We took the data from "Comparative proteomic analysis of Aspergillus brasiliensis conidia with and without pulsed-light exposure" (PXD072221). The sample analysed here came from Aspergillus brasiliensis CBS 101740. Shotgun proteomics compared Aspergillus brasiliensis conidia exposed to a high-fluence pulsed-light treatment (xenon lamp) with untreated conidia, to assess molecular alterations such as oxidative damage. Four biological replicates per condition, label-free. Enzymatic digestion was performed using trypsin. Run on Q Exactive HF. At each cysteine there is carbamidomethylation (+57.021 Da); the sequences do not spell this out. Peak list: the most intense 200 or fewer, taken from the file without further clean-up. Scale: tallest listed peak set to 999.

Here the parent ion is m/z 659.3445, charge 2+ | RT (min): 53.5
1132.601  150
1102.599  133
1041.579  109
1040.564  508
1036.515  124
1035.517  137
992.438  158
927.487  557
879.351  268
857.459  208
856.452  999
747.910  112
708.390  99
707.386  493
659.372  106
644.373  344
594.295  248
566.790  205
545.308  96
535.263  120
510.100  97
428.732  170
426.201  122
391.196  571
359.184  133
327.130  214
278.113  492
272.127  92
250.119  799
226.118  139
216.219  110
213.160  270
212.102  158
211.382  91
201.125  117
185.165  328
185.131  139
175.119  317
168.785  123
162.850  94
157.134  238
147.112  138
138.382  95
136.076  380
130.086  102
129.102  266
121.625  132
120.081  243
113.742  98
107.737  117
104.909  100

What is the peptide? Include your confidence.
NYLAPDINIER (0.99)

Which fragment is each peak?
{"136.076": "Y immonium", "175.119": "y1", "250.119": "a2", "278.113": "b2", "391.196": "b3", "428.732": "y7^2+", "644.373": "y5", "856.452": "y7", "857.459": "y7 iso1", "927.487": "y8", "1040.564": "y9"}

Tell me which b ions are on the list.
b2 and b3.

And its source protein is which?
Glycerol-3-phosphate dehydrogenase (ASPBRDRAFT_122007, A0A1L9URF5), residues 396 to 406.

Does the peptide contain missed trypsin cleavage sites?
No site was missed.

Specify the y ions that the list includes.
y1, y5, y7, y8 and y9.